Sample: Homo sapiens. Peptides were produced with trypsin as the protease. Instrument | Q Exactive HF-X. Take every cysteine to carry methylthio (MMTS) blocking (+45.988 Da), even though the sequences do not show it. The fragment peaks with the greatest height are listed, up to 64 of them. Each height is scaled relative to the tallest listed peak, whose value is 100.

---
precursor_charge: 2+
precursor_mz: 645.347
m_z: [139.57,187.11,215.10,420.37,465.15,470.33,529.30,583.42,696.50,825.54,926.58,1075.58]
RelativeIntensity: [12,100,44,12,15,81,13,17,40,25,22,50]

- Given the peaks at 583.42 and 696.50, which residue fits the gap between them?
  The two peaks differ by 113.08; this matches leucine or isoleucine (L/I), residue mass 113.08.

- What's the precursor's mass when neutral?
  1288.679 Da. Working: subtract the proton mass 1.00728 from the m/z, then multiply by 2.

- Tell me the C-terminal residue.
  K, that is, lysine.

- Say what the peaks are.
  470.33 y4, 583.42 y5 +L, 696.50 y6 +L, 825.54 y7 +E, 926.58 y8 +T, 1075.58 y9 +C, 215.10 b2 +DV, 465.15 b4 +CT, 529.30 y9-H2O^2, 187.11 a2

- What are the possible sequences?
  #1 DVCTELLPLIK	almost certain

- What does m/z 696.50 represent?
  The peak at m/z 696.50 is the ion y6, which here means the last 6 residues (LLPLIK), charge 1+.

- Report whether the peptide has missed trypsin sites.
  There are none.

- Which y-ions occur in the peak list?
  y4, y5, y6, y7, y8 and y9.